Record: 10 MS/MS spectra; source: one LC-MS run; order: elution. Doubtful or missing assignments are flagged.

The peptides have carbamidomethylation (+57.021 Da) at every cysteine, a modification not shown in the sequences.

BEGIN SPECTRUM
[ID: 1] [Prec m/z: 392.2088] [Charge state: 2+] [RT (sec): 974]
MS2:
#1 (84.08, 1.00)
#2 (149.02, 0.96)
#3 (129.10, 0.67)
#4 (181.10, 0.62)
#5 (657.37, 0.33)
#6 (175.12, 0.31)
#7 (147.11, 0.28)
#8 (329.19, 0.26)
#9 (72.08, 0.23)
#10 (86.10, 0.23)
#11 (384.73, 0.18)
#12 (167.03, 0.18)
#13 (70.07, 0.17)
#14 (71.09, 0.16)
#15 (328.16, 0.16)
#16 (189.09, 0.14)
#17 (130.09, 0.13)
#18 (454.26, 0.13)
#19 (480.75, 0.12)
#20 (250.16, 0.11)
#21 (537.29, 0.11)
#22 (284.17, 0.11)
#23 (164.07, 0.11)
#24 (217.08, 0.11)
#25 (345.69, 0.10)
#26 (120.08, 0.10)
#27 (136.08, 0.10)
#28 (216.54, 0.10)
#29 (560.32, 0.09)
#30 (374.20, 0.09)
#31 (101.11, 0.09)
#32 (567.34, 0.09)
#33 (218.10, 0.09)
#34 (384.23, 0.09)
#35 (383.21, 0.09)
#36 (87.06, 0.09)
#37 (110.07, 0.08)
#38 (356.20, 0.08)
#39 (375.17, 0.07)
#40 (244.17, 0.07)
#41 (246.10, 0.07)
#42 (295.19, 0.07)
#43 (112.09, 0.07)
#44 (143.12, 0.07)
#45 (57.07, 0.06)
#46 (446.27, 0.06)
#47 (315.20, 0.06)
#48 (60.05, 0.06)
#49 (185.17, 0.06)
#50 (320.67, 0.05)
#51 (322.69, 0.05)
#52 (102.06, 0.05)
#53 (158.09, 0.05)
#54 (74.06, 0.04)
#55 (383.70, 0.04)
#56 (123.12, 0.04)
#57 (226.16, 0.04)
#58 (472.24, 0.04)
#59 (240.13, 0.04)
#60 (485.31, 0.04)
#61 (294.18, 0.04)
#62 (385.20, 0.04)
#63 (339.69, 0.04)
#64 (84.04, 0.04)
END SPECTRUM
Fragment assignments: -
Assignment: unassigned
Precursor neutral mass: 782.403 Da

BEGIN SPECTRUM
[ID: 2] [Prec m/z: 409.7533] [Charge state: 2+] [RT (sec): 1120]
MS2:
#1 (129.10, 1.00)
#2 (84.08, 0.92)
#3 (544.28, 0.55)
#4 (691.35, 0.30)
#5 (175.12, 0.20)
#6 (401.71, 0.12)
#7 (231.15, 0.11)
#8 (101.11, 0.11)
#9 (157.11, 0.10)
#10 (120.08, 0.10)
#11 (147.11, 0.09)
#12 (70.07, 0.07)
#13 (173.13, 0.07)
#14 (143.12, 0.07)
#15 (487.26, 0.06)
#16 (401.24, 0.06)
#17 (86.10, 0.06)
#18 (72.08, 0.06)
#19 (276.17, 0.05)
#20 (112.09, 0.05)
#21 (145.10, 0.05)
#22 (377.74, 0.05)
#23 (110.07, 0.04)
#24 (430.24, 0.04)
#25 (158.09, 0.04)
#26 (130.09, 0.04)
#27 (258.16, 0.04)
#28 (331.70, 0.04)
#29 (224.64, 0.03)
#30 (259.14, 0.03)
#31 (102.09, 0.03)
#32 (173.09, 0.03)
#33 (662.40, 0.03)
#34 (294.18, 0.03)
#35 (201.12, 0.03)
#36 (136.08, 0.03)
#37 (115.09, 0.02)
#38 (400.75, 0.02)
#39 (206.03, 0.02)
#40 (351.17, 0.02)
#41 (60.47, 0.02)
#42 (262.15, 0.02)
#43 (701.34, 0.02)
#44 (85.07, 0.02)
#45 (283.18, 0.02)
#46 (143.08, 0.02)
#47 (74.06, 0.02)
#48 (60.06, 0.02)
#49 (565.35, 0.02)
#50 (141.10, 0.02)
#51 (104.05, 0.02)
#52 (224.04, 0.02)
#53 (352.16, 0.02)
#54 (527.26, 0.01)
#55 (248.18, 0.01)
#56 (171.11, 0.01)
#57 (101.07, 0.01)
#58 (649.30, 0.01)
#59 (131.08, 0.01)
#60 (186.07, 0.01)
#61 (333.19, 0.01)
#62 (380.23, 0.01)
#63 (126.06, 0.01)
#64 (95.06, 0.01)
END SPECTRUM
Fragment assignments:
* 175.12 = y1
* 565.35 = y5
* 283.18 = y5(2+)
* 662.40 = y6
* 331.70 = y6(2+)
* 224.64 = b4(2+)
* 157.11 = y1-H2O
* 158.09 = y1-NH3
* 400.75 = parent-H2O(2+)
* 401.24 = parent-NH3(2+)
* 70.07 = P immonium
* 72.08 = V immonium
* 112.09 = R-NH3 immonium
Assignment: RPPPPVR [tentative, 50%]
Precursor neutral mass: 817.492 Da
Likely co-fragmented peptide: KFGGPSAR (2+), giving b2 276.17, b3 333.19, y4 430.24, y5 487.26, y6 544.28, y7 691.35

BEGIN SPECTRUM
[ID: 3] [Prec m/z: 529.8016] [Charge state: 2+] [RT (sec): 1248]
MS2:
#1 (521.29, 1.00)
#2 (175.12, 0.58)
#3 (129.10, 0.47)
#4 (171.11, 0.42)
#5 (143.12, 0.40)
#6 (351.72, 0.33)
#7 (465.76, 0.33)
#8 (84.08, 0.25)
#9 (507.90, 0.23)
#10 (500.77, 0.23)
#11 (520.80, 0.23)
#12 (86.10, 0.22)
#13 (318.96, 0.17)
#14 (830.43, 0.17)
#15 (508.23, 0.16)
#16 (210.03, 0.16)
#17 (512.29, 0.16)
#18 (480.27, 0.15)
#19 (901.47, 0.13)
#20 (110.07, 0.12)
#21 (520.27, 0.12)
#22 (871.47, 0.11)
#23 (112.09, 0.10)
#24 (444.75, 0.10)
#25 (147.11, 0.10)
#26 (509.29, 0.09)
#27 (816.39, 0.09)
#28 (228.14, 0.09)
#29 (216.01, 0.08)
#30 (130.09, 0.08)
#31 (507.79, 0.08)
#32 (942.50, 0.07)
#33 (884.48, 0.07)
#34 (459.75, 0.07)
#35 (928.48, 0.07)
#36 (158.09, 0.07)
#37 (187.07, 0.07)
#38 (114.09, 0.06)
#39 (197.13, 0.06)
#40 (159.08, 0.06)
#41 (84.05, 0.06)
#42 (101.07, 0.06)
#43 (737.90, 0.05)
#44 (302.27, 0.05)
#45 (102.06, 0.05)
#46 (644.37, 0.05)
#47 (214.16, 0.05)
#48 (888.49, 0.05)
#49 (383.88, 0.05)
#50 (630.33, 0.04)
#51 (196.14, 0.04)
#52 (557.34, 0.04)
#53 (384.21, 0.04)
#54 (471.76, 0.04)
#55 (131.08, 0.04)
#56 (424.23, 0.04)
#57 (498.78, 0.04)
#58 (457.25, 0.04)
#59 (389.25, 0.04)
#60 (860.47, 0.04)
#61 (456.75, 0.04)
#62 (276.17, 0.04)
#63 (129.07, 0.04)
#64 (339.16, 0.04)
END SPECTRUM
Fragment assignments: -
Assignment: no confident match
Precursor neutral mass: 1057.589 Da

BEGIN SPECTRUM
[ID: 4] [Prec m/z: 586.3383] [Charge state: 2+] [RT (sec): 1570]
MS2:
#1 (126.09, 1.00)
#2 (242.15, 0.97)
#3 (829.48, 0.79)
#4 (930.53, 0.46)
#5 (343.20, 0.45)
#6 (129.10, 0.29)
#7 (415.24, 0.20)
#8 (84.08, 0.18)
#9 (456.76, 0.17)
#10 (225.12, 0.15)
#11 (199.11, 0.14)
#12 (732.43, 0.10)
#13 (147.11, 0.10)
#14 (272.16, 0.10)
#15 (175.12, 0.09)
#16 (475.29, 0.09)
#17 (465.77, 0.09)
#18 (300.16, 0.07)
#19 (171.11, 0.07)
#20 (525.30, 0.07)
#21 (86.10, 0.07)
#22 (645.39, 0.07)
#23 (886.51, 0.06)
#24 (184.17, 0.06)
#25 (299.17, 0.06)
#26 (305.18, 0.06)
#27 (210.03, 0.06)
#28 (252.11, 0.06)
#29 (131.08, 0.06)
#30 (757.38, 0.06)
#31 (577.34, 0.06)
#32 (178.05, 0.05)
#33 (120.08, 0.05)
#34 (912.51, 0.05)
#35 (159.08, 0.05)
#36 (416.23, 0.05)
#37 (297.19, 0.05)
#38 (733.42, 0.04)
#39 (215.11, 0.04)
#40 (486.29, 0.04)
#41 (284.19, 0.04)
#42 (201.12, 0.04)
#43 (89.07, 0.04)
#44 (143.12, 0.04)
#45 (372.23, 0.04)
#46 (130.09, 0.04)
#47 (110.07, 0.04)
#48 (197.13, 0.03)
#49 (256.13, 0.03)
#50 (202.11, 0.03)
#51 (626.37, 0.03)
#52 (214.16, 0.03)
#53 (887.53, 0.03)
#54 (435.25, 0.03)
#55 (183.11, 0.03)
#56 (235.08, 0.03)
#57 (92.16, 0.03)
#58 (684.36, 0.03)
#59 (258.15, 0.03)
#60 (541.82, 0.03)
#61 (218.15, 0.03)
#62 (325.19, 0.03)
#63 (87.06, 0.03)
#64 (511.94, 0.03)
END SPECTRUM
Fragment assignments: -
Assignment: no peptide assigned
Precursor neutral mass: 1170.662 Da

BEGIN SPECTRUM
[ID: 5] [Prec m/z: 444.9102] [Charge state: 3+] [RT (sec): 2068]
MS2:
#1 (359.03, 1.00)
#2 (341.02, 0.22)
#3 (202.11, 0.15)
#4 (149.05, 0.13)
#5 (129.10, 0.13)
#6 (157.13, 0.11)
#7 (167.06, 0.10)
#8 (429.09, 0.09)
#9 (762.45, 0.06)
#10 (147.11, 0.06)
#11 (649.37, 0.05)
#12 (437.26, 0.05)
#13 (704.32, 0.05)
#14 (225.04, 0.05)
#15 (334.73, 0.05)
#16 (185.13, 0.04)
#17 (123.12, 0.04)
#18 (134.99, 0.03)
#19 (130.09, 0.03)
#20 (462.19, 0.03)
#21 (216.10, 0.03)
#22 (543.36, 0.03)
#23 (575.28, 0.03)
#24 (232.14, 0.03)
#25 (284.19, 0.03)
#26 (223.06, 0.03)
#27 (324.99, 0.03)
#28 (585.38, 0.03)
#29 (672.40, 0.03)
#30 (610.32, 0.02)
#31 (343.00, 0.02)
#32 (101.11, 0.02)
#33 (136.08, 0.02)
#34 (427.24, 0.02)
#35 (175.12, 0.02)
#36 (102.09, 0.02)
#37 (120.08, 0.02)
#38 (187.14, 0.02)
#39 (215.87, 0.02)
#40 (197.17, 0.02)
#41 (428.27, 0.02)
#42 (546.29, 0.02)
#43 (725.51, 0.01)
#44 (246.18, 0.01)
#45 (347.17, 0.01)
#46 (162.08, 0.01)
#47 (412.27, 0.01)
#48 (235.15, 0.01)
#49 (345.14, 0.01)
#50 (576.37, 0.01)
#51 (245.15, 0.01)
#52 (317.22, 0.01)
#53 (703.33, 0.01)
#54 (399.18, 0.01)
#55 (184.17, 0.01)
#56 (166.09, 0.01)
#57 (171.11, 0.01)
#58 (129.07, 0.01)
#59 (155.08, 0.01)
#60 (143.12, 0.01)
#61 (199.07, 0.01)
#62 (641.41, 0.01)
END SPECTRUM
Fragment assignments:
* 147.11 = y1
* 246.18 = y2
* 546.29 = y10(2+)
* 610.32 = y12(2+)
* 171.11 = b2
* 129.10 = y1-H2O
* 130.09 = y1-NH3
* 143.12 = a2
* 101.11 = K immonium
* 136.08 = Y immonium
Assignment: IGAGPYDKDAVVK [leaning, 75%]
Precursor neutral mass: 1331.709 Da

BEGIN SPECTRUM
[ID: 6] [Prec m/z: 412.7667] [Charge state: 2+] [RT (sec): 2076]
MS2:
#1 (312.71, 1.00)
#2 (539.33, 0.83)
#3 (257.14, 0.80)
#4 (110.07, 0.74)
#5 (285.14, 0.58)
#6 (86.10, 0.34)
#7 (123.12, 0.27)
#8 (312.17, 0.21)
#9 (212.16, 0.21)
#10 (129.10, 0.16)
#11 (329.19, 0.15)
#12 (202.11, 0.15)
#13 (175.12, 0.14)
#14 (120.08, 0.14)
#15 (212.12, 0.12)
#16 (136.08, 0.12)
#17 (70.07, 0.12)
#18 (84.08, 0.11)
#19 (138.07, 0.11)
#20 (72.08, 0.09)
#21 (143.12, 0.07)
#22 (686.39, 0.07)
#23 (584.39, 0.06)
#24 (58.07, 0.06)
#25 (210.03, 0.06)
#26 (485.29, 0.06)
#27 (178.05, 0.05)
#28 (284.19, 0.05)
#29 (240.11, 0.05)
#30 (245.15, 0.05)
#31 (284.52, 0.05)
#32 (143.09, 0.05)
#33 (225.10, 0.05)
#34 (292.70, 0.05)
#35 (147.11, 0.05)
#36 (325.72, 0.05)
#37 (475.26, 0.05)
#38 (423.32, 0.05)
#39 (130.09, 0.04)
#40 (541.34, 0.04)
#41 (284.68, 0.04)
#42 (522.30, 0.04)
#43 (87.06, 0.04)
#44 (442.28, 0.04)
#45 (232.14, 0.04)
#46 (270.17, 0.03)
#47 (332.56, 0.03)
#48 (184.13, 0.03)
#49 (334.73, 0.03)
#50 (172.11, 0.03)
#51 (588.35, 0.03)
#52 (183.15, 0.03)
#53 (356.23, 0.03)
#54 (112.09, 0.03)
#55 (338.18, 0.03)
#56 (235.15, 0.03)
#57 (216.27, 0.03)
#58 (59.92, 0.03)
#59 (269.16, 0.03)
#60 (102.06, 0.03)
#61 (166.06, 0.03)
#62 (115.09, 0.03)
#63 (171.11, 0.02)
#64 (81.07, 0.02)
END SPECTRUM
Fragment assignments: -
Assignment: no confident match
Precursor neutral mass: 823.519 Da

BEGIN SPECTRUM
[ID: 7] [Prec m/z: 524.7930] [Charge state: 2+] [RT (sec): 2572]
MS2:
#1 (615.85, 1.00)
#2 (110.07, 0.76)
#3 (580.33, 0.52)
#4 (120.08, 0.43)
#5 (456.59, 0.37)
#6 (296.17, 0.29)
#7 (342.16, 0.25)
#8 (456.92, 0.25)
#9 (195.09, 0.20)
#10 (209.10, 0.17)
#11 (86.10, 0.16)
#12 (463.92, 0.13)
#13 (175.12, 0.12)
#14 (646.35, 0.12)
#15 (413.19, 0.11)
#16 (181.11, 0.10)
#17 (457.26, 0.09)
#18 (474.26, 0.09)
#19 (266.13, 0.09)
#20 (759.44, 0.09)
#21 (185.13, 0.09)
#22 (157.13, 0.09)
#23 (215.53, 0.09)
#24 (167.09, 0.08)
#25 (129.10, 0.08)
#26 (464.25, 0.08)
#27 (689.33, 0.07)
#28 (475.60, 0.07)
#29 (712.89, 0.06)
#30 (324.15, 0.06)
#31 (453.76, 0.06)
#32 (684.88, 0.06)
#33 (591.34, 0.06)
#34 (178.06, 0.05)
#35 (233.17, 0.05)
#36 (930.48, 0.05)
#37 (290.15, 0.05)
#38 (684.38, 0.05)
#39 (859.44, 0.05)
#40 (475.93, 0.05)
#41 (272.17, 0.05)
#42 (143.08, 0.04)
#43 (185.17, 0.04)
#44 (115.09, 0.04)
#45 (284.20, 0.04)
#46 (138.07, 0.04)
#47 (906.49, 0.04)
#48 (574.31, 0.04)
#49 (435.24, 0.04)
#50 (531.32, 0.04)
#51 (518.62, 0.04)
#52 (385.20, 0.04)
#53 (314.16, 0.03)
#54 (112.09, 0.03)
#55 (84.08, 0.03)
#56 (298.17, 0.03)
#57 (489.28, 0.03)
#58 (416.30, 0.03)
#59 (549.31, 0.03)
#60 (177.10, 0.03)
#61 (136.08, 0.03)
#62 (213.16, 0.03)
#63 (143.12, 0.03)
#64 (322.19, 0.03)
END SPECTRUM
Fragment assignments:
* 175.12 = y1
* 416.30 = y3
* 531.32 = y4
* 646.35 = y5
* 759.44 = y6
* 453.76 = y7(2+)
* 489.28 = y8(2+)
* 143.08 = b2
* 290.15 = b3
* 115.09 = a2
* 84.08 = K-NH3 immonium
* 86.10 = L/I immonium
* 112.09 = R-NH3 immonium
* 120.08 = F immonium
Assignment: AAFLDDIKR [fairly confident, 95%]
Share of listed intensity explained: 17%
Bond coverage: 7 of 8
Precursor neutral mass: 1047.571 Da
Order taken from the database: I7-K8
Likely co-fragmented peptide: FGHAIVAGIDRYPR (3+), giving y2 272.17, b3 342.16, b4 413.19, y3 435.24, y4 591.34

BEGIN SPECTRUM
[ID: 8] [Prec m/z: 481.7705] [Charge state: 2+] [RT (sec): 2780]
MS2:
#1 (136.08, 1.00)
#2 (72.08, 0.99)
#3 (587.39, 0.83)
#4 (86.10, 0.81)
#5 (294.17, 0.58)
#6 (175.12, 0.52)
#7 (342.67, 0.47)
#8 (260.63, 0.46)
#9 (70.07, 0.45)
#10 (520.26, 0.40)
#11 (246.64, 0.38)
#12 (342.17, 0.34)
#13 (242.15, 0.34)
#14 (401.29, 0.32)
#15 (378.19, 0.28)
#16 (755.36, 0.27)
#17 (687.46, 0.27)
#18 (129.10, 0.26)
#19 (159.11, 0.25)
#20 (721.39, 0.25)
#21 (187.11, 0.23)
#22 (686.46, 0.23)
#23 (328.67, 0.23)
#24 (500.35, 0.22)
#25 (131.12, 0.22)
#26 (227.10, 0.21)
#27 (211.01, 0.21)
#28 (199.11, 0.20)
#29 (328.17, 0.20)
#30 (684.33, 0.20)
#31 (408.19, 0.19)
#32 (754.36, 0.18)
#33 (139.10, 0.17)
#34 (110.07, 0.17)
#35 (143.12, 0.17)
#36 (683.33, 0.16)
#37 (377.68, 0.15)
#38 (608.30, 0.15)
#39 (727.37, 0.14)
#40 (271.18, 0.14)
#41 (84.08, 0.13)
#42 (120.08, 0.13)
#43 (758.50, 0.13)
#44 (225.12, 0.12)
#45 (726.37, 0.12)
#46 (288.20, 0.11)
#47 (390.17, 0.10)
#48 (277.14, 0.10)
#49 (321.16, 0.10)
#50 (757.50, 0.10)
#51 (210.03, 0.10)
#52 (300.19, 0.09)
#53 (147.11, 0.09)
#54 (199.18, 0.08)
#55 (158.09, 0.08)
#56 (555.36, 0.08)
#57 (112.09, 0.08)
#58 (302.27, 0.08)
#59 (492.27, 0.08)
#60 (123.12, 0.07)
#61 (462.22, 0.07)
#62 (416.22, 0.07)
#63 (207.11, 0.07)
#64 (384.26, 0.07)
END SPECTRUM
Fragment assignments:
* 147.11 = y1
* 408.19 = y3
* 721.39 = y6
* 242.15 = b3
* 129.10 = y1-H2O
* 143.12 = a2
* 72.08 = V immonium
* 84.08 = K-NH3 immonium
* 86.10 = L/I immonium
Assignment: VAALTVNM(+15.99)K [tentative, 45%]
Precursor neutral mass: 961.526 Da
Likely co-fragmented peptide: RHPEYAVSVLLR (3+), giving y1 175.12, y2 288.20, b2 294.17, y3 401.29, y4 500.35, b4 520.26, y5 587.39, b5 683.33, y6 686.46, b6 754.36, y7 757.50

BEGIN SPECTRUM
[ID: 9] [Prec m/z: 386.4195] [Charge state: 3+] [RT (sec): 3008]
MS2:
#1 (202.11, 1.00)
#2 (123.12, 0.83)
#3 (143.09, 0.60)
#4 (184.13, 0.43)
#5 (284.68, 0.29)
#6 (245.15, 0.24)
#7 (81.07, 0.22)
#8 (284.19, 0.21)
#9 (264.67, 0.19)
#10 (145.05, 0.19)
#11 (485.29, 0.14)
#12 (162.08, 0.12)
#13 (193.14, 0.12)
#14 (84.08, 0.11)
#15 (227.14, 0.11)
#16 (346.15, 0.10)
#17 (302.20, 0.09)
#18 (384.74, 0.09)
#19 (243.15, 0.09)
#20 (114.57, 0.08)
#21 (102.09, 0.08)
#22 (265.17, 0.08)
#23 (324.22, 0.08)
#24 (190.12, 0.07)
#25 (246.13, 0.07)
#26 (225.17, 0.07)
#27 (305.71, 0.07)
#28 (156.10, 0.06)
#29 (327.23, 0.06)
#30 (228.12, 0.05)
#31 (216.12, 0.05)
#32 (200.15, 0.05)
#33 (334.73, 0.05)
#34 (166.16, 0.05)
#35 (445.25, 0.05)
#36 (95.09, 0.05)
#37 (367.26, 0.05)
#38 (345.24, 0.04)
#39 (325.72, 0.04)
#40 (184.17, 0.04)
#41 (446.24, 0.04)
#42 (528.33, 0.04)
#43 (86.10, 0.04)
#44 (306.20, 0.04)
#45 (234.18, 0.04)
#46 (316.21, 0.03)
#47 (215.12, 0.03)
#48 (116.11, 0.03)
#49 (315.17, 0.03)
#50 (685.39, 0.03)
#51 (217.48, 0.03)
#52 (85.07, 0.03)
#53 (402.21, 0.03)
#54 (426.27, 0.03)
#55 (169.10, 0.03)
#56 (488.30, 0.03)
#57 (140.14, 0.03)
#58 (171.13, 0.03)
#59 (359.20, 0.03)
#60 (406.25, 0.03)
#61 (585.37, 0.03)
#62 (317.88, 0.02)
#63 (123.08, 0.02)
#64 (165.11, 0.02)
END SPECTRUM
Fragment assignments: -
Assignment: unassigned
Precursor neutral mass: 1156.237 Da

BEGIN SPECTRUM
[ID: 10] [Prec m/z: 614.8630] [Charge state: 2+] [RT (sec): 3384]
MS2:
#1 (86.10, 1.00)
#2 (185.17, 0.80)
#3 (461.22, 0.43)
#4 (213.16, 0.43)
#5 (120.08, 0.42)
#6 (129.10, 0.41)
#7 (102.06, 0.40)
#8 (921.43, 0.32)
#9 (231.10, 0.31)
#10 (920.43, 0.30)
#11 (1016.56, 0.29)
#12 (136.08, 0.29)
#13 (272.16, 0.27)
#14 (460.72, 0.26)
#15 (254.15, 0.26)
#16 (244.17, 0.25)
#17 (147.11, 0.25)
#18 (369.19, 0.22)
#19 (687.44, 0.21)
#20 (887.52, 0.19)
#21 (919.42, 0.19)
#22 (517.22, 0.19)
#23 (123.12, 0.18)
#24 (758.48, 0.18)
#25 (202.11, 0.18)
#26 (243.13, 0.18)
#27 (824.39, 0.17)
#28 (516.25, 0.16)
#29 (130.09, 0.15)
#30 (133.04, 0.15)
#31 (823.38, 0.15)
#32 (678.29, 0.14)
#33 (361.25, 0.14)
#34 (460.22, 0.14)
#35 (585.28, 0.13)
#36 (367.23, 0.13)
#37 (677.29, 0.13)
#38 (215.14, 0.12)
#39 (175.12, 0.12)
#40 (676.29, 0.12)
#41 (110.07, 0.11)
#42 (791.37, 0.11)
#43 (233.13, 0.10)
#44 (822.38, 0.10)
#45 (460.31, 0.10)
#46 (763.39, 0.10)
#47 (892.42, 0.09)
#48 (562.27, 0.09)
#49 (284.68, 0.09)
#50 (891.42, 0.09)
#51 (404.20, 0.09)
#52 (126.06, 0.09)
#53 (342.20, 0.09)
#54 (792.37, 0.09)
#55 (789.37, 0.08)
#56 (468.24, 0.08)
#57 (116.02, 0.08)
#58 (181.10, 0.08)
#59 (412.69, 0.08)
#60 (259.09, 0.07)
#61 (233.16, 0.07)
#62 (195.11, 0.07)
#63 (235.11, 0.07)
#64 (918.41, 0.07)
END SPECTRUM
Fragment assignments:
* 147.11 = y1
* 361.25 = y3
* 460.31 = y4
* 687.44 = y7
* 758.48 = y8
* 887.52 = y9
* 1016.56 = y10
* 213.16 = b2
* 342.20 = b3
* 129.10 = y1-H2O
* 130.09 = y1-NH3
* 185.17 = a2
* 86.10 = L/I immonium
* 102.06 = E immonium
Assignment: VLEEAGAVVTLK [fairly confident, 95%]
Share of listed intensity explained: 37%
Bond coverage: 7 of 11
Precursor neutral mass: 1227.711 Da
Order taken from the database: V1-L2, G6-V8, T10-L11

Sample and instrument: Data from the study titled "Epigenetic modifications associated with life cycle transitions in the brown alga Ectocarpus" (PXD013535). Biological source: Ectocarpus siliculosus. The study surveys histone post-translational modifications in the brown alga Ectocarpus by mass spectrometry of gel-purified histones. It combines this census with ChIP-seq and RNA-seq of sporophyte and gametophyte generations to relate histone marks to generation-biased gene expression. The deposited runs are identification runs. enzyme=trypsin. Fragment spectra were generated by HCD and measured on Q Exactive HF-X.